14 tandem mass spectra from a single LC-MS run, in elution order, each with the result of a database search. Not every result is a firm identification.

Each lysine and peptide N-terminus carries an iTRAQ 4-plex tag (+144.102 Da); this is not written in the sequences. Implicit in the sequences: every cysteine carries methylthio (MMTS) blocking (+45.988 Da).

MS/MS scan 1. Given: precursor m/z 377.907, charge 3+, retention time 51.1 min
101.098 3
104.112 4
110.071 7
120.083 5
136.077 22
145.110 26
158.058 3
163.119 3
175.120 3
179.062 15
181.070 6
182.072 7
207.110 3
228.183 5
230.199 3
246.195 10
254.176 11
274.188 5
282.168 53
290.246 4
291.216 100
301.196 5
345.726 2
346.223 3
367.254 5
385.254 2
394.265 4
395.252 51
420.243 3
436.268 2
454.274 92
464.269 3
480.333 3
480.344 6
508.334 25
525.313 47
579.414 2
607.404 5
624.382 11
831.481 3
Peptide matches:
1. HILVAYK (99%)
Protein's organism: Acidithiobacillus ferrooxidans | Residues whose order the peaks leave open: none
Fragment ions: 110.071 [Imm-H]; 136.077 [Imm-Y]; 145.110 [tag ion]; 254.176 [a1]; 274.188 [y1-NH3]; 282.168 [b1]; 291.216 [y1]; 367.254 [a2]; 395.252 [b2]; 436.268 [y2-H2O]; 454.274 [y2]; 480.344 [a3]; 508.334 [b3]; 525.313 [y3]; 607.404 [b4]; 624.382 [y4]

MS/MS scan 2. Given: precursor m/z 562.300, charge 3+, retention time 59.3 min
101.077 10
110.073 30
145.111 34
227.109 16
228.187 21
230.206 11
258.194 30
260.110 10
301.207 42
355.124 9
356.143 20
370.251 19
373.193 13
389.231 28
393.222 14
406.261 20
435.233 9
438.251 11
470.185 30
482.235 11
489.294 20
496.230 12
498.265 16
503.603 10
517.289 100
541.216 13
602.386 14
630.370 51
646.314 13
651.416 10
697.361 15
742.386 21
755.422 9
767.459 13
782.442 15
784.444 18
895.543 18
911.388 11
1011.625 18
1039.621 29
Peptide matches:
1. LMQLHKPEENAS (90%)
Protein's organism: Acidithiobacillus ferrooxidans | Residues whose order the peaks leave open: H5-K6, P7-S12
Fragment ions: 110.073 [Imm-H]; 258.194 [b1]; 356.143 [int PEE]; 389.231 [b2]; 470.185 [int PEEN]; 489.294 [a3]; 517.289 [b3]; 630.370 [b4]; 1011.625 [a6]; 1039.621 [b6]

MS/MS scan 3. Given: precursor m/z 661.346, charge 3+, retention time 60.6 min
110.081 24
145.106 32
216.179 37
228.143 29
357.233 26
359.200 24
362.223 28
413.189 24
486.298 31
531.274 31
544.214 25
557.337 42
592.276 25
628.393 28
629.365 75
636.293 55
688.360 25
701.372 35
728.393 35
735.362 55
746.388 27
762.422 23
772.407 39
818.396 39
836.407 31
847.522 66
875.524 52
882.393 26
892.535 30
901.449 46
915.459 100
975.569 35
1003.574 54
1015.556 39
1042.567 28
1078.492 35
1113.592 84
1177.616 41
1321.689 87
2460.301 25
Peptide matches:
1. IRQYGLQPM[Oxidation]VSTGSER (90%)
Protein's organism: Acidithiobacillus ferrooxidans | Residues whose order the peaks leave open: I1-L6, S11-R16
Fragment ions: 636.293 [y6]; 735.362 [y7]; 818.396 [y8-CH4SO]; 847.522 [a6]; 875.524 [b6]; 882.393 [y8]; 1003.574 [b7]

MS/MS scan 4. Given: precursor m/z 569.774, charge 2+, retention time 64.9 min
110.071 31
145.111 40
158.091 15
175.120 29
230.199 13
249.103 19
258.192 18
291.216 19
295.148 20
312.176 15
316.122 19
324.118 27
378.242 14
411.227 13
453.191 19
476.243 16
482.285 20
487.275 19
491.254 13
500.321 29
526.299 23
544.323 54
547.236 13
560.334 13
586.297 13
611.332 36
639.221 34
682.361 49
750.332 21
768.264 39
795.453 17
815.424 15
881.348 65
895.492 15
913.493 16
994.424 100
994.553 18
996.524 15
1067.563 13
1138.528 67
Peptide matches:
1. LLEGEECR (99%)
Residues whose order the peaks leave open: G4-E6
Fragment ions: 145.111 [tag ion]; 158.091 [y1-NH3]; 175.120 [y1]; 230.199 [a1]; 258.192 [b1]; 324.118 [y2]; 500.321 [b3]; 639.221 [y5]; 768.264 [y6]; 815.424 [b6]; 881.348 [y7]; 1138.528 [parent]

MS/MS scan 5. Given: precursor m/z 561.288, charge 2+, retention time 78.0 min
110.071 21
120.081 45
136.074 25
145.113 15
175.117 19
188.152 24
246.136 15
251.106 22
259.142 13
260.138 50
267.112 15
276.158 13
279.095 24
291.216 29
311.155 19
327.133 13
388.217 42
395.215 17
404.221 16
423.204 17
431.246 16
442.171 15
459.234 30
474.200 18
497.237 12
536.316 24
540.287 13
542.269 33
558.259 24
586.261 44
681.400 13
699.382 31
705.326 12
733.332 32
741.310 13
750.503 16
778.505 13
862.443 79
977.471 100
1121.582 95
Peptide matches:
1. DYYFLTR (99%)
Protein's organism: Acidithiobacillus ferrooxidans | Residues whose order the peaks leave open: L5-T6
Fragment ions: 120.081 [Imm-F]; 136.074 [Imm-Y]; 175.117 [y1]; 259.142 [y2-NH3]; 260.138 [b1]; 423.204 [b2]; 474.200 [int YYF]; 536.316 [y4]; 558.259 [a3]; 586.261 [b3]; 699.382 [y5]; 733.332 [b4]; 862.443 [y6]

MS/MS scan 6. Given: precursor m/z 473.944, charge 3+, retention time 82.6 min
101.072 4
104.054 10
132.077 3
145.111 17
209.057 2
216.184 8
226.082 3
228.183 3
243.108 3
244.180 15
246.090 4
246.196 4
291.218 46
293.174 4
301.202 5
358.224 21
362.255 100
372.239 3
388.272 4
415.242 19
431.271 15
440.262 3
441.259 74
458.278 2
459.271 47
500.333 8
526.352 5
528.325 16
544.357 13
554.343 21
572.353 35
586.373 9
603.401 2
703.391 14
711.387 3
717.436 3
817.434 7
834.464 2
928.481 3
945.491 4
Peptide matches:
1. VNTLMNQIAK (99%)
Protein's organism: Acidithiobacillus ferrooxidans | Residues whose order the peaks leave open: none
Fragment ions: 101.072 [Imm-Q]; 104.054 [Imm-M]; 145.111 [tag ion]; 216.184 [a1]; 243.108 [int NQ]; 244.180 [b1]; 246.090 [int MN]; 291.218 [y1]; 358.224 [b2]; 362.255 [y2]; 431.271 [a3]; 441.259 [b3-H2O]; 459.271 [b3]; 544.357 [a4]; 554.343 [b4-H2O]; 572.353 [b4]; 586.373 [y4-NH3]; 603.401 [y4]; 703.391 [b5]; 717.436 [y5]; 817.434 [b6]; 928.481 [b7-NH3]; 945.491 [b7]

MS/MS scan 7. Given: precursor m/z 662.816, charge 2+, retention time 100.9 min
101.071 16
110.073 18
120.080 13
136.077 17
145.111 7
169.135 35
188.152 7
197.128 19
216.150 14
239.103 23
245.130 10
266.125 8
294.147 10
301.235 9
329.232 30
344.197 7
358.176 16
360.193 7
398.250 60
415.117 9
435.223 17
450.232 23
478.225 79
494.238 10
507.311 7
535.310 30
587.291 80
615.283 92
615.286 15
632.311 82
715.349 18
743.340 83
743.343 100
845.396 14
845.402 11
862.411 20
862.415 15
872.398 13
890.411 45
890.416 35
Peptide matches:
1. ALCHQFPVYG (99%)
Protein's organism: Acidithiobacillus ferrooxidans | Residues whose order the peaks leave open: Y9-G10
Fragment ions: 101.071 [Imm-Q]; 110.073 [Imm-H]; 120.080 [Imm-F]; 136.077 [Imm-Y]; 188.152 [a1]; 216.150 [b1]; 239.103 [y2]; 301.235 [a2]; 329.232 [b2]; 344.197 [int FPV]; 360.193 [int PVY]; 435.223 [y4]; 450.232 [a3]; 478.225 [b3]; 494.238 [b7 2+]; 587.291 [a4]; 615.286 [b4]; 715.349 [a5]; 743.343 [b5]; 862.415 [a6]; 872.398 [b6-H2O]; 890.411 [b6]

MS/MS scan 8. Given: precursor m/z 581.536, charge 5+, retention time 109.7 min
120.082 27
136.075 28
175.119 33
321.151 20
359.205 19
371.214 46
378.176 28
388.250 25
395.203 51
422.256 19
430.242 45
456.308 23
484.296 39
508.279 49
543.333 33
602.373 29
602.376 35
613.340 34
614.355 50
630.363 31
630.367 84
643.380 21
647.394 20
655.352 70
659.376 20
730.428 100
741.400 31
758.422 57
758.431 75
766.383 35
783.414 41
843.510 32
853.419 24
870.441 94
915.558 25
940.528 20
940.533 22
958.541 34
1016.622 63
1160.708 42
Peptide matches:
1. VDALAIAIGTSHGAYKFTRPPTGK (60%)
2. another sequence or form (40%)
Fragment ions: 120.082 [Imm-F]; 136.075 [Imm-Y]; 359.205 [b2]; 430.242 [b3]; 543.333 [b4]; 614.355 [b5]; 643.380 [y5]
Likely interfering peptide: SRLEQISQFLGYR [z=3] - 175.119 [y1]; 395.203 [y3]; 630.367 [b4]; 655.352 [y5]; 758.431 [b5]; 783.414 [y6]; 958.541 [b7]

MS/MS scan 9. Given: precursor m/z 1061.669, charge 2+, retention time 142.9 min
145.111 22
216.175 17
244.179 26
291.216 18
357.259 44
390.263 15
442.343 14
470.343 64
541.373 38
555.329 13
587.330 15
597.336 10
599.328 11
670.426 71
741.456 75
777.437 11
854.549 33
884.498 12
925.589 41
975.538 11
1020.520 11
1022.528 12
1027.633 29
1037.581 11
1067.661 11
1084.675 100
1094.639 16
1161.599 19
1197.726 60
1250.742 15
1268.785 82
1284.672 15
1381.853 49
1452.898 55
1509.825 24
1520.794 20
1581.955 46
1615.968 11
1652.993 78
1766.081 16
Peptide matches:
1. VLLAEAIAIGPGKAELLR (99%)
Protein's organism: Acidithiobacillus ferrooxidans | Residues whose order the peaks leave open: P11-R18
Fragment ions: 145.111 [tag ion]; 244.179 [b1]; 357.259 [b2]; 442.343 [a3]; 470.343 [b3]; 541.373 [b4]; 670.426 [b5]; 741.456 [b6]; 854.549 [b7]; 925.589 [b8]; 1027.633 [y8]; 1084.675 [y9]; 1197.726 [y10]; 1268.785 [y11]; 1381.853 [y12]; 1452.898 [y13]; 1581.955 [y14]; 1652.993 [y15]; 1766.081 [y16]

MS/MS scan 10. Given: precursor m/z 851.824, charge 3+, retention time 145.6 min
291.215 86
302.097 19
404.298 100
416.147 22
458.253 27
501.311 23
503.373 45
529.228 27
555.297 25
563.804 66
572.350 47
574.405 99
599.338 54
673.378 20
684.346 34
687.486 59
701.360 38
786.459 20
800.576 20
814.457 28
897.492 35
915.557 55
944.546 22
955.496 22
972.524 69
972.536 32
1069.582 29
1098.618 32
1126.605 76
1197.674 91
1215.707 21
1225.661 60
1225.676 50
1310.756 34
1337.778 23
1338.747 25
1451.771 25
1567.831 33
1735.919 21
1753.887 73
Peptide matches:
1. VGRDEITGPGVLNDADIIAVLK (99%)
Protein's organism: Acidithiobacillus ferrooxidans | Residues whose order the peaks leave open: V1-E5, N13-D14, A15-D16
Fragment ions: 291.215 [y1]; 302.097 [int DAD]; 404.298 [y2]; 458.253 [b7 2+]; 503.373 [y3]; 555.297 [b4-NH3]; 563.804 [b10 2+]; 574.405 [y4]; 673.378 [a5]; 684.346 [b5-NH3]; 687.486 [y5]; 701.360 [b5]; 786.459 [a6]; 800.576 [y6]; 814.457 [b6]; 897.492 [b7-H2O]; 955.496 [b8-NH3]; 972.524 [b8]; 1069.582 [b9]; 1126.605 [b10]; 1197.674 [y10-H2O]; 1215.707 [y10]; 1225.661 [b11]; 1310.756 [y11-H2O]; 1338.747 [b12]; 1567.831 [b14]; 1753.887 [b16]

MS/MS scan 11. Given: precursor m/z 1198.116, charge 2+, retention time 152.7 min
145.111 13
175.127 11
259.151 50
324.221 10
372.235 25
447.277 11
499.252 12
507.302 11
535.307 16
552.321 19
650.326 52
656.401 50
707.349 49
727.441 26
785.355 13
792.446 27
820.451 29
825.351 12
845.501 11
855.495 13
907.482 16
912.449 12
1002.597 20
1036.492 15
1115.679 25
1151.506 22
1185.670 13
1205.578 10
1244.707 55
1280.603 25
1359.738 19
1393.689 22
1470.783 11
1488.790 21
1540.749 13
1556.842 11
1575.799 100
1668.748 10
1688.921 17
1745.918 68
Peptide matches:
1. NLYDGISEDELFQAPILASR (99%)
Residues whose order the peaks leave open: L11-F12, P15-R20
Fragment ions: 259.151 [b1]; 372.235 [b2]; 507.302 [a3]; 535.307 [b3]; 650.326 [b4]; 656.401 [y6]; 707.349 [b5]; 727.441 [y7]; 855.495 [y8]; 907.482 [b7]; 1036.492 [b8]; 1115.679 [y10]; 1244.707 [y11]; 1359.738 [y12]; 1470.783 [y13-H2O]; 1488.790 [y13]; 1540.749 [b12]; 1575.799 [y14]; 1745.918 [y16]

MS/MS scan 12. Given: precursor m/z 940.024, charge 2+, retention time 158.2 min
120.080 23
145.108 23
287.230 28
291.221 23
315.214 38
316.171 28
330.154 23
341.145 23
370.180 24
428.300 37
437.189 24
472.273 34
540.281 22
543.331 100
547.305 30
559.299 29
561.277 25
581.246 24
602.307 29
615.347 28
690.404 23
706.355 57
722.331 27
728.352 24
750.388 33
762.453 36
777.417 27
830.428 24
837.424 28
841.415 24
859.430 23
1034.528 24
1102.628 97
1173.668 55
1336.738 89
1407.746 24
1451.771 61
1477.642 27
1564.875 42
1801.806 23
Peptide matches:
1. GIIDYAPNELFITLR (90%)
Protein's organism: Acidithiobacillus ferrooxidans | Residues whose order the peaks leave open: G1-I2, P7-R15
Fragment ions: 120.080 [Imm-F]; 145.108 [tag ion]; 315.214 [b2]; 341.145 [int PNE]; 428.300 [b3]; 543.331 [b4]; 777.417 [b6]; 1102.628 [y9]; 1173.668 [y10]; 1336.738 [y11]; 1451.771 [y12]

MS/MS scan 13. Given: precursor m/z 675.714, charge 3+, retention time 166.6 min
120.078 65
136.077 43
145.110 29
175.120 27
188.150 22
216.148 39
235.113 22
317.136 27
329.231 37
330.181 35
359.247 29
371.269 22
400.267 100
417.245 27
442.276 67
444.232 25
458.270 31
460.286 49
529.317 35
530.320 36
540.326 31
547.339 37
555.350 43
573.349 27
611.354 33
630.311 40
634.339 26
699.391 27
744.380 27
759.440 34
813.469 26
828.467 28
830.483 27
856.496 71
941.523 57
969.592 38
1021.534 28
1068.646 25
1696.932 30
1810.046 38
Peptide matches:
1. AIAFYTEVLGMQLLRR (90%)
Protein's organism: Acidithiobacillus ferrooxidans | Residues whose order the peaks leave open: Y5-R15
Fragment ions: 136.077 [Imm-Y]; 145.110 [tag ion]; 175.120 [y1]; 188.150 [a1]; 216.148 [b1]; 329.231 [b2]; 400.267 [b3]; 547.339 [b4]; 856.496 [y7-NH3]; 1068.646 [y9-NH3]; 1696.932 [y14]

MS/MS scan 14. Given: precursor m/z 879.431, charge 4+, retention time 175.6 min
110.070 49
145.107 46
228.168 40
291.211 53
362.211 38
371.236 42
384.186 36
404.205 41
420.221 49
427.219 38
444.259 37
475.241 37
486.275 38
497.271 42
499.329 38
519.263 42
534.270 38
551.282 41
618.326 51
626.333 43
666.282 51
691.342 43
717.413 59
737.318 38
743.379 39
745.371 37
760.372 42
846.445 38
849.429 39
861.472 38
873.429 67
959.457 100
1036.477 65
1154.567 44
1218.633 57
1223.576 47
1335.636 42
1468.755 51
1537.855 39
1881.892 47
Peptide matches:
1. LLQAFAEGEDIHAVTAAEVFDLAPEDVDSAAR (60%)
2. another sequence or form (40%)
Fragment ions: 110.070 [Imm-H]; 499.329 [b3]; 519.263 [y5]; 618.326 [y6]; 861.472 [b15-H2O 2+]; 959.457 [y9]; 1218.633 [b10]; 1468.755 [b12]

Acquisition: The specimen is from Acidithiobacillus ferrooxidans ATCC 53993. Conditions of this sample: strain: ATCC 53993; material: cells; itraq mix: control (114), adapted to 100 mM CdSO4 (115), 60 min shock in 75 mM CdSO4 (116). enzyme=trypsin. Spectra from TripleTOF 5600.